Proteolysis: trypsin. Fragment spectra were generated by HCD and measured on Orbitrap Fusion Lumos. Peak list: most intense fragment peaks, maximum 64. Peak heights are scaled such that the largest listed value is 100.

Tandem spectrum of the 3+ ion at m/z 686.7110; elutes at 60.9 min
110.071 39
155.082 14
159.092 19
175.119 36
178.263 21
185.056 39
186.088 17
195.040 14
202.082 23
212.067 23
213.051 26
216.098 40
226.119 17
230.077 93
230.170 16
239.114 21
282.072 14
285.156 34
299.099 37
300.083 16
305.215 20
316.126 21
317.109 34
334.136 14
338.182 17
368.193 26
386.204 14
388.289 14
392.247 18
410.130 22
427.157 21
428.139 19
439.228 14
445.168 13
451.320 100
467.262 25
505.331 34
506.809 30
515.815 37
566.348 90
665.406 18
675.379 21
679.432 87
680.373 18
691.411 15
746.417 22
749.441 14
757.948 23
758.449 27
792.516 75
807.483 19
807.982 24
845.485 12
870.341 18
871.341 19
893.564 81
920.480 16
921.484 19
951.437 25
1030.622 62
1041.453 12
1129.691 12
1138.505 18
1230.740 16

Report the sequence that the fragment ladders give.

The uncharged mass of the precursor at m/z 686.7110 (3+) is 2057.111 Da.

With water plus a proton (19.018) as the starting point, the y ladder from the C-terminus reads:
y1 451.320: +432.302 = K(+304.21)
y2 566.348: +115.028 = D
y3 679.432: +113.084 = L/I
y4 792.516: +113.084 = L/I
y5 893.564: +101.048 = T
y6 1030.622: +137.058 = H
y7 1129.691: +99.069 = V
y8 1230.740: +101.049 = T
MH+ exceeds the last y ion by 827.38, corresponding to an unread stretch

The b-ion series, read from the N-terminus, with a start of 1.007 (one proton):
b2 230.077: +229.070 = a mass that would fit D + N
b3 317.109: +87.032 = S
b4 445.168: +128.059 = Q

Across the two ladders, b 445.168 to the complement of y 1230.740: 383.22 = an unread stretch

From these steps alone: <229.070>SQ<383.22>TVHTLLDK(+304.21). L = Leu or Ile.

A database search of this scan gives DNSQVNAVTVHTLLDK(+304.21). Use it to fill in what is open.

- DN: calculated 229.070, observed 229.070
- VNAV: calculated 383.217, observed 383.22
Peptide mass: 2057.108 Da (calculated).

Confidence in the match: 99%
Annotation:
y1: 451.32
y2: 566.35
y3: 679.43
y4: 792.52
y5: 893.56
y6: 1030.62
y6²⁺: 515.82
y7: 1129.69
y8: 1230.74
y9²⁺: 665.41
y11²⁺: 757.95
y12²⁺: 807.48
b2: 230.08
b3: 317.11
b4: 445.17
y6-H2O²⁺: 506.81
y11-NH3²⁺: 749.44
b2-H2O: 212.07
b2-NH3: 213.05
b3-H2O: 299.10
b3-NH3: 300.08
b4-H2O: 427.16
b4-NH3: 428.14
a2: 202.08
int(NA): 186.09
int(SQ): 216.10
int(HT): 239.11
int(VNA): 285.16
int(TVH): 338.18
int(NAVT): 386.20
int(TVHT): 439.23
imm. H: 110.07
intact tag: 305.22
y11²⁺ iso1: 758.45
y12²⁺ iso1: 807.98